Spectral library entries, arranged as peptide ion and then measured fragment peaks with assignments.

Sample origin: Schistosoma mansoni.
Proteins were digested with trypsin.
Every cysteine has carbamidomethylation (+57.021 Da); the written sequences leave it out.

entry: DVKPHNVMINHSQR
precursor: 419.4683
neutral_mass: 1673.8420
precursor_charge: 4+
peaks:
  120.081: 46
  127.087: 119
  129.103: 794
  130.086: 131
  136.076: 225
  141.102: 40
  142.086: 92
  147.113: 172
  149.024: 999
  157.134: 35
  158.093: 29  # y1-NH3
  166.061: 70
  167.034: 44
  169.098: 65
  170.081: 27
  172.116: 29
  175.119: 234  # y1
  186.124: 141
  187.108: 532  # a2
  187.144: 28
  198.300: 72
  203.122: 38
  207.124: 41
  214.119: 35
  215.103: 24  # b2
  217.137: 98
  226.155: 41
  230.151: 25
  235.119: 199
  245.133: 29
  248.161: 65
  252.109: 120
  253.167: 27
  303.178: 42  # y2
  305.178: 66
  333.168: 25
  335.220: 31
  345.206: 26
  361.187: 31
  363.214: 24  # internal-KPH
  390.210: 371  # y3
  404.205: 24
  404.234: 39
  448.232: 44  # internal-PHNV
  449.220: 40
  497.325: 28
  500.282: 52
  527.267: 246  # y4
  577.329: 36
  607.260: 24
  624.288: 33  # y5-NH3
  637.340: 44
  641.311: 323  # y5
  653.409: 45
  658.318: 24  # y11-NH3++
  754.398: 129  # y6
  764.376: 32
  766.385: 190
  868.408: 31  # y7-NH3
  885.436: 169  # y7
  897.425: 43
  1098.544: 52  # y9
  1270.248: 33
  1616.812: 67
Certainty: 0.99

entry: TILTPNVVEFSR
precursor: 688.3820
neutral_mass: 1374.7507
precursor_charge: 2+
peaks:
  101.071: 90
  110.072: 153
  115.087: 19
  120.081: 100  # imm. F
  129.066: 26
  129.102: 89
  130.086: 34
  136.076: 49
  142.123: 22
  144.066: 54
  147.113: 62
  157.097: 48
  173.128: 53
  175.119: 66  # y1
  181.097: 18
  185.092: 43
  187.144: 635  # a2
  189.087: 54
  199.180: 17
  201.124: 35
  209.092: 35
  212.102: 61  # internal-PN
  215.139: 362  # b2
  228.134: 26
  260.197: 33
  281.124: 25
  285.228: 81
  298.176: 24
  299.135: 92
  310.212: 18  # b3-H2O
  311.171: 57  # internal-PNV
  317.176: 43
  328.223: 59  # b3
  384.224: 34
  407.232: 61
  409.218: 53  # y3
  412.219: 53  # internal-TPNV
  474.251: 23  # y8++
  506.302: 53
  537.314: 24
  538.263: 84  # y4
  570.360: 28
  621.374: 18
  634.359: 59
  637.331: 143  # y5
  653.353: 24
  683.444: 83
  736.397: 108  # y6
  747.441: 132
  828.375: 43
  850.443: 102  # y7
  860.530: 25
  881.455: 51
  910.572: 20
  930.471: 45  # y8-NH3
  947.494: 999  # y8
  974.571: 34
  997.604: 66
  1004.519: 76
  1048.542: 307  # y9
  1061.601: 82
  1095.657: 27
  1143.608: 18  # y10-H2O
  1161.626: 465  # y10
Certainty: 0.99

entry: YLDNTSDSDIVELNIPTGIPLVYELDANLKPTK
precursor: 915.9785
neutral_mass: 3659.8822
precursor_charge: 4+
peaks:
  251.101: 21
  256.129: 204  # internal-PTG
  277.155: 22  # b2
  285.119: 13
  296.197: 15
  310.212: 48  # internal-PLV
  313.187: 58
  339.166: 33  # internal-ELN-H2O
  341.218: 416  # internal-LNI
  345.213: 161  # y3
  357.177: 50  # internal-ELN
  369.213: 220  # internal-IPTG
  392.023: 19
  392.181: 40  # b3
  454.230: 16
  456.244: 14  # internal-VELN
  473.276: 12  # internal-PLVY
  473.309: 33  # y4
  579.351: 15  # internal-PTGIPL
  586.390: 15  # y5
  607.274: 16  # b5
  650.423: 15
  678.418: 80
  693.320: 59
  700.432: 14  # y6
  751.330: 29
  753.377: 15
  771.474: 65  # y7
  828.144: 14
  830.431: 20
  840.387: 67
  879.343: 16  # b8-NH3
  886.496: 36  # y8
  961.407: 13
  978.017: 13
  985.552: 26
  993.379: 26  # b9-H2O
  994.364: 40  # b9-NH3
  994.472: 25
  995.460: 13
  999.584: 36  # y9
  1011.390: 248  # b9
  1015.507: 24
  1076.493: 216
  1089.439: 22
  1106.458: 29  # b10-H2O
  1107.454: 111  # b10-NH3
  1124.469: 186  # b10
  1128.610: 136  # y10
  1206.530: 19  # b11-NH3
  1223.535: 29  # b11
  1256.682: 18
  1291.689: 322  # y11
  1335.556: 24  # b12-NH3
  1352.579: 137  # b12
  1370.665: 31
  1388.673: 268
  1390.703: 26
  1498.816: 17
  1564.961: 18
  1568.064: 114
  1583.864: 35  # y14-NH3
  1600.891: 999  # y14
  1602.907: 199
Certainty: 0.99